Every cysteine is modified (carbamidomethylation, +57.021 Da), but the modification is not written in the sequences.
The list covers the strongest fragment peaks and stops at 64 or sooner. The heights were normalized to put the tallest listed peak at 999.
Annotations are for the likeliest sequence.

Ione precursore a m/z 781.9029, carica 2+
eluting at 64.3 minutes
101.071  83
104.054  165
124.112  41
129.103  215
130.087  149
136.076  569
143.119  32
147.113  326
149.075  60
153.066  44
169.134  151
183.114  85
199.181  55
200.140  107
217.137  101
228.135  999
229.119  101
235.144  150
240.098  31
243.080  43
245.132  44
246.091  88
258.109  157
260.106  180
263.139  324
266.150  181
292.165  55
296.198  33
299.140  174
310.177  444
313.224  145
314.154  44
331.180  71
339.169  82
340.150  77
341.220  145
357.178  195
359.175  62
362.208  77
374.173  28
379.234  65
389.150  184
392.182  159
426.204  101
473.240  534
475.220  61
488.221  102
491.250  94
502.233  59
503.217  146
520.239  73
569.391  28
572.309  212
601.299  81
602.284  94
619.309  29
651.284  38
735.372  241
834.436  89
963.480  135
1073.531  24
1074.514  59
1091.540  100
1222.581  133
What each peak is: y1 +K = 147.113, y2 +Y = 310.177, y3 +Y = 473.240, y4 +V = 572.309, y5 +Y = 735.372, y6 +V = 834.436, y7 +E = 963.480, y8 +Q = 1091.540, y9 +M = 1222.581, b3 +GGL = 228.135, b4 +L = 341.220, y1-H2O = 129.103, y1-NH3 = 130.087, y2-H2O = 292.165, y8-NH3 = 1074.514, b10-NH3 = 1073.531, a3 = 200.140, a4 = 313.224, internal-LM-CO = 217.137, internal-EV = 229.119, internal-VY-CO = 235.144, internal-QE-H2O = 240.098, internal-LM = 245.132, internal-QE = 258.109, internal-MQ = 260.106, internal-VY = 263.139, internal-QEV-H2O = 339.169, internal-QEV = 357.178, internal-VYV = 362.208, internal-EVY-H2O = 374.173, internal-MQE = 389.150, internal-EVY = 392.182, internal-YVY = 426.204, internal-MQEV = 488.221, internal-EVYV = 491.250, internal-LMQE = 502.233, internal-QEVY = 520.239, imm(Q) = 101.071, imm(M) = 104.054, imm(Y) = 136.076
Proposed peptide: GGLLMQEVYVYYK (99%)
PTMs: none; Theoretical neutral mass: 1561.7851 Da; Error: +4.0 ppm; Share of listed intensity explained: 80%; Cleavages seen: 10 of 12; Source protein: Transcription elongation factor GreA (greA, A0A0B7GV08); Observed mass: 1561.791 Da; Stretches of unproven order: G1-L3

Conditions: Proteolysis was carried out with trypsin. Instrument used: Q Exactive.